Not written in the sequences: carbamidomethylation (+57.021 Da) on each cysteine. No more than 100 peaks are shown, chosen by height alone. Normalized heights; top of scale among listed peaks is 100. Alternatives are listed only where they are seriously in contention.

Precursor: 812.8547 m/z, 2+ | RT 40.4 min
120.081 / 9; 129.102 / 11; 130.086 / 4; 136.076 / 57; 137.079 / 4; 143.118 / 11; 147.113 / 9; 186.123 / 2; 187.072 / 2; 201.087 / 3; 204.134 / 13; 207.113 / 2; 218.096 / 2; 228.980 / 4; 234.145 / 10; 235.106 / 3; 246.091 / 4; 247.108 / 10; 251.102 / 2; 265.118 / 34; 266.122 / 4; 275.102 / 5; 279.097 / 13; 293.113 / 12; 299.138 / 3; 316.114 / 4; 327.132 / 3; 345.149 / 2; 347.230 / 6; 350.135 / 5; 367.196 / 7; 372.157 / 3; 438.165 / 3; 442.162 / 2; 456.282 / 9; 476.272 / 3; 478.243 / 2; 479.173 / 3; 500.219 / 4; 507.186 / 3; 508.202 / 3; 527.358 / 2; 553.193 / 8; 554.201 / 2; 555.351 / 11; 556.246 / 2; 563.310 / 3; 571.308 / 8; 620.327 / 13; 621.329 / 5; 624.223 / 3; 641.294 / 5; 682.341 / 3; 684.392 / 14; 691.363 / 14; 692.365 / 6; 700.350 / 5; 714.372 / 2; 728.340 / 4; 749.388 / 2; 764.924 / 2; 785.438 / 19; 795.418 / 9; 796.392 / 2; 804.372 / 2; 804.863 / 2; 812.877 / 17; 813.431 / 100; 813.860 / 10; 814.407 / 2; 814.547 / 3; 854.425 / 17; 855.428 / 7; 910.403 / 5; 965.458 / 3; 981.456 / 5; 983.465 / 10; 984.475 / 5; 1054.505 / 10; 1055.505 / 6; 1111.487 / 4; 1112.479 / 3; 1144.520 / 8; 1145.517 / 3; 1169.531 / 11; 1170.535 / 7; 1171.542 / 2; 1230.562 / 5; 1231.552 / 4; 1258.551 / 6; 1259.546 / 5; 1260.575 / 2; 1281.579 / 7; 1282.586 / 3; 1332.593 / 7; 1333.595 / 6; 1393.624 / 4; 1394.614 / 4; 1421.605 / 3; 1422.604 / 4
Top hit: EYYN(deam)AEYAGSEISK (high)
Molecular formula: C72H101N15O28
Error: +0.5 ppm
Explained intensity: 46%
Cleavages seen: 11 of 13
Observed mass: 1623.695 Da
Order taken from the database: E1-Y2, G9-S10
Matched peaks:
129.102,y1-H2O
130.086,y1-NH3
136.076,immonium Y
137.079,immonium Y 13C
147.113,y1
187.072,int(N(deam)A)
201.087,int(AE)
207.113,int(YA-CO)
234.145,y2
235.106,int(YA)
251.102,int(YN(deam)-CO)
265.118,a2
266.122,a2 13C
275.102,b2-H2O
279.097,int(YN(deam))
293.113,b2
299.138,int(YY-CO)
316.114,int(N(deam)AE)
327.132,int(YY)
347.230,y3
350.135,int(YN(deam)A)
438.165,b3-H2O
442.162,int(YYN(deam))
476.272,y4
553.193,b4-H2O
554.201,b4-H2O 13C
620.327,y6
621.329,y6 13C
691.363,y7
692.365,y7 13C
854.425,y8
855.428,y8 13C
965.458,y9-H2O
983.465,y9
984.475,y9 13C
1054.505,y10
1055.505,y10 13C
1169.531,y11
1170.535,y11 13C
1171.542,y11 13C2
1332.593,y12
1333.595,y12 13C

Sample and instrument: Recorded for this sample: organism: Metallosphaera javensis and Candidatus Micrarchaeota ARM-1; material: whole cells; treatment: co-culture with symbiont ARM-1. The digestion used trypsin. Fragmentation was carried out by HCD, with Orbitrap Exploris 480 as the instrument.